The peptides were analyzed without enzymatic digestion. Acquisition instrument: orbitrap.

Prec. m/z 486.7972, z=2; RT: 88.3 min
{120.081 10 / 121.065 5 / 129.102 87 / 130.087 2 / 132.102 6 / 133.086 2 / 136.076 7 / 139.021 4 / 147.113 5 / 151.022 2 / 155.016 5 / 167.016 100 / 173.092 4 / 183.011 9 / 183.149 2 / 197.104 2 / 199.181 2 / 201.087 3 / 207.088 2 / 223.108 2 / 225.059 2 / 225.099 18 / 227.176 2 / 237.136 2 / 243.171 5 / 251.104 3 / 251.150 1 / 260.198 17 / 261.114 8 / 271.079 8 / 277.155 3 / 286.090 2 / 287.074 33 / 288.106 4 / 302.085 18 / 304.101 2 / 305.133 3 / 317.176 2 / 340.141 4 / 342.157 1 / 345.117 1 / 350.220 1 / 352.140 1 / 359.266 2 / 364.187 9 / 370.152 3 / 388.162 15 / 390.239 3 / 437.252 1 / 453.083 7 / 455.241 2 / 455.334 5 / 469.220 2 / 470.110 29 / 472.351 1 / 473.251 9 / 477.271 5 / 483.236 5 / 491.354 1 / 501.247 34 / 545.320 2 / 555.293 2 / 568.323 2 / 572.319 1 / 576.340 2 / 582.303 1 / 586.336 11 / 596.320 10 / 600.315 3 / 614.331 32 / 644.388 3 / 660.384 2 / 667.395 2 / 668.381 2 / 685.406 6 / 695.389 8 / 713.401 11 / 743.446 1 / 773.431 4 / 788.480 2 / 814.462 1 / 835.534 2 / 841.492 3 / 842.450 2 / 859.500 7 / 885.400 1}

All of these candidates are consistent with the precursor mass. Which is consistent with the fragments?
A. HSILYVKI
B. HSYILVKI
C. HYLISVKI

B fits best. Per candidate, the matched b and y ions number 8 for A, 11 for B and 7 for C.

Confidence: 99%
Fragment assignments: 501.247 = b4, 614.331 = b5, 225.099 = b2, 260.198 = y2, 388.162 = b3, 713.401 = b6, 586.336 = a5, 596.320 = b5-H2O, 364.187 = int. SYI, 473.251 = a4, 695.389 = b6-H2O, 136.076 = immonium Y, 132.102 = y1, 685.406 = a6, 477.271 = int. SYIL, 243.171 = y2-NH3, 483.236 = b4-H2O, 841.492 = b7, 370.152 = b3-H2O, 390.239 = int. YIL, 197.104 = a2, 359.266 = y3, 207.088 = b2-H2O, 835.534 = y7, 472.351 = y4